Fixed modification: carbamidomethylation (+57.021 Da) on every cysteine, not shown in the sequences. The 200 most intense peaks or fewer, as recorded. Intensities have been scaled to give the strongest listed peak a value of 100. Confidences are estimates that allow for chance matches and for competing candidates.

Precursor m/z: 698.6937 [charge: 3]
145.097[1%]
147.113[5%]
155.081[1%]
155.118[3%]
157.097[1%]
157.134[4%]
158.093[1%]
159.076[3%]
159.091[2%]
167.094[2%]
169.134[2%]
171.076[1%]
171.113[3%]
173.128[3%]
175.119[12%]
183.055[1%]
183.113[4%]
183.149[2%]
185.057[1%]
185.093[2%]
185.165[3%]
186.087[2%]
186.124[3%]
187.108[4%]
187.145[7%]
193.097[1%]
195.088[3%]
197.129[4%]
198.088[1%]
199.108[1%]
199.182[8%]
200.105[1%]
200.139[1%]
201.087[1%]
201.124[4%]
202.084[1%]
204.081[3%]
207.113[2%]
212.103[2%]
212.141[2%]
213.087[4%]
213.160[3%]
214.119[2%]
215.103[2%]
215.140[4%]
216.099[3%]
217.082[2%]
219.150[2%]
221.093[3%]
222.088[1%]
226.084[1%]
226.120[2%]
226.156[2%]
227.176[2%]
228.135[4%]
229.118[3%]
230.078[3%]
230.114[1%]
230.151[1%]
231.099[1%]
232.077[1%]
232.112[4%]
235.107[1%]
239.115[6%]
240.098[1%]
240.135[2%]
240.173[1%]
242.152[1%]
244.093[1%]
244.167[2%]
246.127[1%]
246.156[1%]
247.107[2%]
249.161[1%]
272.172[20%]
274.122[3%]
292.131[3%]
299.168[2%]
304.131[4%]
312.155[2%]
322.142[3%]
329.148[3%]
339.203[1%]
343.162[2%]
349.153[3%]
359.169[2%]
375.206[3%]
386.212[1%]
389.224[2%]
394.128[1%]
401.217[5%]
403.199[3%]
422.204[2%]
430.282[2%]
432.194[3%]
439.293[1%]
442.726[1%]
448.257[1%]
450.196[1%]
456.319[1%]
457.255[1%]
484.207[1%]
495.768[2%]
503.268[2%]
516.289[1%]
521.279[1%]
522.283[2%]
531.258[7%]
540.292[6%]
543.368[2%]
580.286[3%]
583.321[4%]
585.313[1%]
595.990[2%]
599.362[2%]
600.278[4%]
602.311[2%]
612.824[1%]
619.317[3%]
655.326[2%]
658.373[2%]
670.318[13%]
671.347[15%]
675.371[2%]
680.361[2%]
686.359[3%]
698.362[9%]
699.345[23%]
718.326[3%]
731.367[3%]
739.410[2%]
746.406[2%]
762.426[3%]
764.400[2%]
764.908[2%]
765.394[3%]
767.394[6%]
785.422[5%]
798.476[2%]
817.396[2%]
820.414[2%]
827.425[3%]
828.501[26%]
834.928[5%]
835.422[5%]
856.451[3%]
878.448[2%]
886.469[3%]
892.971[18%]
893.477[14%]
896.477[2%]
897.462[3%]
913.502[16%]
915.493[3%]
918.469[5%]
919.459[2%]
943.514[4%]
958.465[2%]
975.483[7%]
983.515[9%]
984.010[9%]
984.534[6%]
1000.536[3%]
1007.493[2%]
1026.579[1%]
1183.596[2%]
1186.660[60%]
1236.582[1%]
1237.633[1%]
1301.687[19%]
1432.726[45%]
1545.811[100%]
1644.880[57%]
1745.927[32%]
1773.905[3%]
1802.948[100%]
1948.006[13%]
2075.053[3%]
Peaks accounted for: y1 (175.119), y2 (246.156), y4 (430.282), y5 (543.368), y8 (828.501), y11 (1186.660), y12 (1301.687), y13 (1432.726), y14 (1545.811), y15 (1644.880), y16 (1745.927), y17 (1802.948), y18++ (983.515), b3 (292.131), b4 (349.153), b5 (450.196), y1-NH3 (158.093), y11-NH3++ (585.313), y14-H2O++ (764.400), y17-H2O++ (892.971), y18-H2O (1948.006), b3-H2O (274.122), b5-H2O (432.194), b6-H2O (531.258), a5 (422.204), int. PS-CO (157.097), int. GT (159.076), int. TV-CO (173.128), int. TV-H2O (183.113), int. PS (185.093), int. VI-CO (185.165), int. TL-CO (187.145), int. YG-CO (193.097), int. TL-H2O (197.129), int. LL-CO (199.182), int. TV (201.124), int. AY-CO (207.113), int. DP (213.087), int. VI (213.160), int. TL (215.140), int. YG (221.093), int. LL (227.176), int. AY (235.107), int. YGT-H2O (304.131), int. YGT (322.142), int. DSR (359.169), y14-H2O++ M+1 (764.908), y17-H2O++ M+1 (893.477), y18++ M+1 (984.010)
Candidate peptides:
* GAYGTVIMDSRDPSTLLAAR	very strong, 99%
Precursor mass error: +0.8 ppm | Share of listed intensity explained: 61% | Bond coverage: 13 of 19 | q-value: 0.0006 | Observed mass: 2093.059 Da | Residues whose order the peaks leave open: G1-A2, S10-D12, P13-T15, L17-A18

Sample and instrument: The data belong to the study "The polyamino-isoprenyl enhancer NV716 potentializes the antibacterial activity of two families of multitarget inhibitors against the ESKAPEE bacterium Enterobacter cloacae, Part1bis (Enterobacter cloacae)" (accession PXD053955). The sample originates from Enterobacter cloacae. The sample: strain: ATCC 23355; material: cell lysate; extract: streptavidin enrichment of click-labelled proteins. For digestion, trypsin was used. Instrument: Q Exactive Plus. Fragment m/z values are singly charged equivalents where a charge could be assigned, and as recorded otherwise.